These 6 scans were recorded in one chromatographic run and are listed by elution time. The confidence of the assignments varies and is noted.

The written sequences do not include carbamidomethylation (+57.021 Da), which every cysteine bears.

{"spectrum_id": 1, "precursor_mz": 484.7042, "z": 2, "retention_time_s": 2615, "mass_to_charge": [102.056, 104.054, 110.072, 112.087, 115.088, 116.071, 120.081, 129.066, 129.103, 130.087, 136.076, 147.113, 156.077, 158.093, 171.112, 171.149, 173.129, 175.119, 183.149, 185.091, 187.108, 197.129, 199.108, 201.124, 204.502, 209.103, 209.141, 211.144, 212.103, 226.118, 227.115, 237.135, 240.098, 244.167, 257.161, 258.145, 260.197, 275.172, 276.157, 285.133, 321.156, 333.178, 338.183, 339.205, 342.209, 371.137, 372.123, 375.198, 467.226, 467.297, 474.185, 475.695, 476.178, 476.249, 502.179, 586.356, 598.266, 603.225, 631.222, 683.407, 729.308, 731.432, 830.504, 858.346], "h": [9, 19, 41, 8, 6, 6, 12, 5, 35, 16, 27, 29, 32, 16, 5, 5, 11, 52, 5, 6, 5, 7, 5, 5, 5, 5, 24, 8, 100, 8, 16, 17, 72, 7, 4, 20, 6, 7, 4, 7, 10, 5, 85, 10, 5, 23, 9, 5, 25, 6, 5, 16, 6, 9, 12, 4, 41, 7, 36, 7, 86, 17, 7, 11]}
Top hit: QE[-18.0106]MMEYR
Match probability: 0.85
Fragment ions: 212.103 (a2+) | 729.308 (y5+) | 338.183 (y2+) | 240.098 (b2+) | 175.119 (y1+) | 598.266 (y4+) | 631.222 (b5+) | 136.076 (immonium Y) | 467.226 (y3+) | 371.137 (b3+) | 104.054 (immonium M) | 475.695 (precursor-H2O++) | 158.093 (y1-NH3+) | 502.179 (b4+) | 321.156 (y2-NH3+) | 102.056 (immonium E) | 112.087 (immonium R-NH3) | 603.225 (a5+) | 474.185 (a4+)

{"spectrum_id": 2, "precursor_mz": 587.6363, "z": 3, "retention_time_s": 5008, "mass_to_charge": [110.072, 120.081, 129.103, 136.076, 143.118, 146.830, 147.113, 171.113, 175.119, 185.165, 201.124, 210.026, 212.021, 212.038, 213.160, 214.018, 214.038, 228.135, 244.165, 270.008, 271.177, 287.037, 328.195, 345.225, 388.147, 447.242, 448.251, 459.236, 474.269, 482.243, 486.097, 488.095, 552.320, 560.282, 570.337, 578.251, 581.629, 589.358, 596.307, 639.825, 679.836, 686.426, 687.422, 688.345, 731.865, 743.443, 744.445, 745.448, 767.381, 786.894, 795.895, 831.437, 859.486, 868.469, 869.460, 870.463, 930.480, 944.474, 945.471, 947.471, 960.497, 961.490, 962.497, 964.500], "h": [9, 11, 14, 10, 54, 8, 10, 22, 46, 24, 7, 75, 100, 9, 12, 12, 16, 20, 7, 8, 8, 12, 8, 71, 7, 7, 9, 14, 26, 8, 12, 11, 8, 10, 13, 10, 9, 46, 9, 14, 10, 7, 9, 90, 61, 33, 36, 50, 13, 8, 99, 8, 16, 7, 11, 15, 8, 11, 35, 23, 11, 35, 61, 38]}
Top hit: GLGASPSSCGFQVAR[+14.0157]PR
Match probability: 0.35
Fragment ions: 795.895 (y15++) | 688.345 (y12++) | 731.865 (y13++) | 143.118 (a2+) | 175.119 (y1+) | 171.113 (b2+) | 228.135 (b3+) | 639.825 (y11++) | 767.381 (y14++) | 120.081 (immonium F) | 679.836 (y12-NH3++) | 596.307 (y10++) | 581.629 (precursor-H2O+++) | 786.894 (y15-H2O++)

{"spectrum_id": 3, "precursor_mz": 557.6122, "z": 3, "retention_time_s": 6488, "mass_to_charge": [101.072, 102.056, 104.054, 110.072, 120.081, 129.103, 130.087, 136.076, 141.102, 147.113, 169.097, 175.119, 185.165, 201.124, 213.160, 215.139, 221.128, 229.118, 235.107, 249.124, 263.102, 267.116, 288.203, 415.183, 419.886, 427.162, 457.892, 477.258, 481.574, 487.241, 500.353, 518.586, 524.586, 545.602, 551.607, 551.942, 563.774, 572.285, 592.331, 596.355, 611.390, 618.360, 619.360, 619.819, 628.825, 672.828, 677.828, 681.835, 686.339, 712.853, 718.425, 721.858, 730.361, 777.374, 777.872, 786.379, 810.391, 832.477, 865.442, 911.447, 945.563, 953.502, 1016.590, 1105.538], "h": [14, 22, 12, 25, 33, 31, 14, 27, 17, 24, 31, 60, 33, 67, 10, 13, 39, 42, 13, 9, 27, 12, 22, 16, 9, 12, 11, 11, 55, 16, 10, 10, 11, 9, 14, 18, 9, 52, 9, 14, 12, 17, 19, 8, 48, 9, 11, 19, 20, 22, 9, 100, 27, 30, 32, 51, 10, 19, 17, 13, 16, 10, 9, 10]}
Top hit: VEADIPGHGQEVLIR, carrying a calcium ion in place of two protons (+37.947 Da) at an undetermined site
Match probability: 0.90
Fragment ions: 721.858 (y13++) | 201.124 (a2+) | 175.119 (y1+) | 481.574 (y13+++) | 572.285 (y10++) | 786.379 (y14++) | 628.825 (y11++) | 229.118 (b2+) | 185.165 (int. VL-CO) | 777.872 (y14-NH3++) | 777.374 (y14-H2O++) | 110.072 (immonium H) | 102.056 (immonium E) | 288.203 (y2+) | 712.853 (y13-H2O++) | 686.339 (y12++) | 551.942 (precursor-H2O+++ isotope) | 415.183 (b4+) | 551.607 (precursor-H2O+++) | 101.072 (immonium Q) | 457.892 (y12+++) | 524.586 (y14+++) | 677.828 (y12-NH3++) | 500.353 (y4+) | 213.160 (int. VL) | 563.774 (y10-NH3++) | 619.819 (y11-H2O++)

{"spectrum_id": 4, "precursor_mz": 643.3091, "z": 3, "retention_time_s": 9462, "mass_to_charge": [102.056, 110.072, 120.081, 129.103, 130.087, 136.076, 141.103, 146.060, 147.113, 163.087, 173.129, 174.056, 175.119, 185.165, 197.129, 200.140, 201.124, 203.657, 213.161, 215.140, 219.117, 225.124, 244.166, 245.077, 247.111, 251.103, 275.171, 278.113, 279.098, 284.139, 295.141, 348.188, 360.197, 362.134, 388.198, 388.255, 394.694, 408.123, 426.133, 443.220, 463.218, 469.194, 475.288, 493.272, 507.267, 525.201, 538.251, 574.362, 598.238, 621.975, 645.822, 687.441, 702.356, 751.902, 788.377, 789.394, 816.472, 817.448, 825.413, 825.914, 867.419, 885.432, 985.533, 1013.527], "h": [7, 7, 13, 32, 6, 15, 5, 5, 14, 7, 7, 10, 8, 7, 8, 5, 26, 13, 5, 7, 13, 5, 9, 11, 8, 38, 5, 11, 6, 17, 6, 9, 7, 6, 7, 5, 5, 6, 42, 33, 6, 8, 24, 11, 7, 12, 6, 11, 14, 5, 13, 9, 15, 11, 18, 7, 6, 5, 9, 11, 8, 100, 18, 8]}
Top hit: DYM[+15.9949]VISW[+3.9949]KPPLDDGGSK
Match probability: 0.90
Fragment ions: 885.432 (y9+) | 426.133 (b3+) | 251.103 (a2+) | 443.220 (y9++) | 129.103 (y1-H2O+) | 201.124 (int. IS) | 788.377 (y8+) | 136.076 (immonium Y) | 702.356 (y13++) | 147.113 (y1+) | 645.822 (y12++) | 219.117 (int. M[+15.9949]V-CO) | 525.201 (b4+) | 825.914 (y15++ isotope) | 278.113 (int. SW[+3.9949]) | 751.902 (y14++) | 825.413 (y15++) | 348.188 (y4+) | 247.111 (int. M[+15.9949]V) | 1013.527 (y10+) | 867.419 (y9-H2O+) | 185.165 (int. VI-CO) | 360.197 (int. M[+15.9949]VI) | 173.129 (int. IS-CO) | 507.267 (y10++) | 463.218 (y5+) | 130.087 (y1-NH3+) | 279.098 (b2+) | 408.123 (b3-H2O+) | 362.134 (b3-CH4SO+) | 538.251 (int. PPLDD) | 621.975 (precursor-CH4SO+++) | 213.161 (int. VI) | 394.694 (y8++)

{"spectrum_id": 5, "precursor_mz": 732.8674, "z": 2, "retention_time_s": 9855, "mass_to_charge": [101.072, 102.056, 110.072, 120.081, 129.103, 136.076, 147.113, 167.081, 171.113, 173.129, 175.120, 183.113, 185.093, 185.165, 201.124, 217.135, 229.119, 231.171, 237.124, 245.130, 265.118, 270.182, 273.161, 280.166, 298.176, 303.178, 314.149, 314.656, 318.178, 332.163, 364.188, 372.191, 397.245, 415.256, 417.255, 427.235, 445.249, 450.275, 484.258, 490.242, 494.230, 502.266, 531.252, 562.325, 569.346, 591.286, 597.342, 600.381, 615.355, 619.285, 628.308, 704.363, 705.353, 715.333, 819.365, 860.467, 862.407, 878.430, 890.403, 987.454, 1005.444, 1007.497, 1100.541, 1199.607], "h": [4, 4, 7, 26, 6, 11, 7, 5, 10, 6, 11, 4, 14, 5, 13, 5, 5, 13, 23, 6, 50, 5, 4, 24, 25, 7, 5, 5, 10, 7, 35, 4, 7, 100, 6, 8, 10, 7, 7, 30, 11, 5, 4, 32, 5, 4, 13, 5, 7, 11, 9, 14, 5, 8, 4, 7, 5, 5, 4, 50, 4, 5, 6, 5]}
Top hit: ISADAM[+15.9949]MQ[+0.9840]ALLGAR
Match probability: 0.65
Fragment ions: 201.124 (b2+) | 175.120 (y1+) | 303.178 (y3+) | 860.467 (y8+) | 173.129 (a2+) | 1007.497 (y9+) | 600.381 (y6+) | 183.113 (b2-H2O+)

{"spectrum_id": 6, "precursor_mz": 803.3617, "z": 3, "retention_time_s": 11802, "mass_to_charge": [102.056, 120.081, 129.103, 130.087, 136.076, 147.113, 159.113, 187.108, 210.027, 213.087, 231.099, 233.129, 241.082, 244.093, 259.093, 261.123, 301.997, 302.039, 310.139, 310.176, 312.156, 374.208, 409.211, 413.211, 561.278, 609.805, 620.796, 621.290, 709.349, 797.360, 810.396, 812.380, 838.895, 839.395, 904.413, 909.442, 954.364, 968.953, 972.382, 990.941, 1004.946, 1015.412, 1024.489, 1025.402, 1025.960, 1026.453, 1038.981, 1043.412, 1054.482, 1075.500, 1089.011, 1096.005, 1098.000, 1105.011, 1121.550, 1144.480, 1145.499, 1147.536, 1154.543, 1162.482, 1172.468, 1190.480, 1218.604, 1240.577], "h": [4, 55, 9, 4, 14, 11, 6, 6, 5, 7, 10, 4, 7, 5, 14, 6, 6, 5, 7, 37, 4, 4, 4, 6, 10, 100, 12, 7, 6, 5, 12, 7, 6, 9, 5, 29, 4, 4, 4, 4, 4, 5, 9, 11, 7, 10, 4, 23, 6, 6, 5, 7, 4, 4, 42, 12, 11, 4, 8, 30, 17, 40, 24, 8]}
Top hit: not identified

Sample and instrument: Material from Homo sapiens was analysed. The peptides result from digestion with trypsin. Fragmentation = HCD.